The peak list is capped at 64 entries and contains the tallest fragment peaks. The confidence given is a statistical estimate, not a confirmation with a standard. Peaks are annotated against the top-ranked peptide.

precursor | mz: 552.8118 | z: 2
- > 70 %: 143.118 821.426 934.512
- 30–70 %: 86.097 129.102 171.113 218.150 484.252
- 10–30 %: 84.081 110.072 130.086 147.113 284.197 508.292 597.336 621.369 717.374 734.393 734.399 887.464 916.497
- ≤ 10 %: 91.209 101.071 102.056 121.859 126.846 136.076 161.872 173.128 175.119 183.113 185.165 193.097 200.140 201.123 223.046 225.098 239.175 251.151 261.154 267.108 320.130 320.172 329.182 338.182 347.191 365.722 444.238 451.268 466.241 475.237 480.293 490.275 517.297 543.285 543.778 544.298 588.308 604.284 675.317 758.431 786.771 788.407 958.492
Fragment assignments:
mz,ion
84.081,imm K-NH3
86.097,imm L/I
102.056,imm E
110.072,imm H
129.102,y1-H2O
130.086,y1-NH3
143.118,a2
147.113,y1
171.113,b2
200.140,y2-H2O
201.123,y2-NH3
218.150,y2
225.098,internal-SH
251.151,internal-HI
267.108,internal-HE
284.197,b3
320.172,internal-LSH-H2O
329.182,y3-H2O
338.182,internal-LSH
347.191,y3
444.238,b8(2+)
451.268,internal-LSHI
466.241,y4-H2O
475.237,internal-SHIH
480.293,a5
484.252,y4
490.275,b5-H2O
508.292,b5
517.297,y9(2+)
544.298,precursor-NH3(2+)
597.336,y5
621.369,b6
717.374,y6-NH3
734.393,y6
758.431,b7
821.426,y7
916.497,y8-H2O
934.512,y8
Assignment: AVLSHIHEAK [high, 99%]
Modifications: none | Molecular formula: C49H81N15O14 | Calculated monoisotopic mass: 1103.6087 Da | Stretches of unproven order: none

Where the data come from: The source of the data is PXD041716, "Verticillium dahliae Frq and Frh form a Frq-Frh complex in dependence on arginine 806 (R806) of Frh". The sample under study is from Verticillium dahliae JR2. Sample conditions: strain: JR2; material: mycelium; medium: simulated xylem medium; time: 2 days; extract: GFP pull-down eluate. enzyme=trypsin. The instrument used was Q Exactive HF. Note that fragments of known charge are reported as if singly charged.